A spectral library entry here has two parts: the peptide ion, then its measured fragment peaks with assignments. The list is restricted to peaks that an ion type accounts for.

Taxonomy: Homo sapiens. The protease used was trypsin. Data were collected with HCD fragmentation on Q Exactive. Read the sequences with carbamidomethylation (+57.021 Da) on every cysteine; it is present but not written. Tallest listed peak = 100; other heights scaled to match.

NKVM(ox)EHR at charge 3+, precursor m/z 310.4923
110.0716 54 H immonium
156.5923 32 y2++
175.1188 89 y1
212.1082 12 y3-H2O++
243.1463 22 b2
294.1674 11 y2-H2O
312.1774 100 y2
423.2094 24 y3-H2O
441.2205 35 y3
Confidence: 90%

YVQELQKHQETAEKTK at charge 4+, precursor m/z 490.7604
110.0717 10 H immonium
129.1024 93 y1-H2O
130.0862 7 y1-NH3
136.0758 100 Y immonium
147.1126 11 y1
228.1346 5 int VQ
230.1130 3 int QE-CO
230.1494 5 y2-H2O
235.1442 58 a2
248.1606 9 y2
258.1091 5 int QE
263.1390 7 b2
376.2564 5 y3
458.7440 4 y8-H2O++
459.2349 4 y8-NH3++
536.2751 5 y9++
566.6343 4 y14+++
599.6573 5 y15+++
600.3259 8 y10++
605.3054 4 b15+++
655.8400 6 y11-NH3++
664.3519 4 y11++
677.3826 6 y6
720.8967 6 y12++
776.4034 4 y13-H2O++
776.9061 6 y13-NH3++
785.4167 10 y13++
806.4276 4 y7
840.9330 4 y14-NH3++
Confidence: 99%

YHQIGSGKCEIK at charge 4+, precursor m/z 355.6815
110.0717 22 H immonium
129.1025 100 y1-H2O
130.0865 47 y1-NH3
133.0427 3 C(cam) immonium
136.0759 66 Y immonium
147.1128 47 y1
242.1856 3 y2-H2O
260.1968 32 y2
273.1350 7 a2
283.1198 5 b2-H2O
301.1296 80 b2
367.6976 18 y6++
371.2298 6 y3-H2O
402.2067 6 y7-H2O++
403.1633 7 int CEI
411.2150 24 y7++
412.1644 12 b3-NH3
429.1880 55 b3
430.7201 11 y8-H2O++
439.7243 20 y8++
475.1957 5 int GKCE
549.2708 23 y4
677.3661 6 y5
734.3857 10 y6
Confidence: 99%

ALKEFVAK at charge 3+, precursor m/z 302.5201
120.0810 29 F immonium
129.1024 100 y1-H2O
130.0865 26 y1-NH3
147.1128 35 y1
157.1335 21 a2
185.1279 3 b2
200.1396 6 y2-H2O
201.1234 13 y2-NH3
213.1231 2 b4-NH3++
218.1498 30 y2
240.1334 5 int KE-H2O
242.1860 5 int LK
247.1443 3 int FV
249.1230 2 int EF-CO
258.1453 3 int KE
277.1167 5 int EF
317.2186 9 y3
352.7030 8 y6-NH3++
358.1769 4 int EFV-H2O
361.2169 6 y6++
371.2295 3 int LKE
376.1882 4 int EFV
405.2151 1 int KEF
417.7581 2 y7++
424.2558 4 b4-H2O
442.2662 5 b4
464.2876 7 y4
504.2841 2 int KEFV
575.3190 7 y5-H2O
589.3384 3 b5
593.3297 17 y5
721.4260 6 y6
Confidence: 99%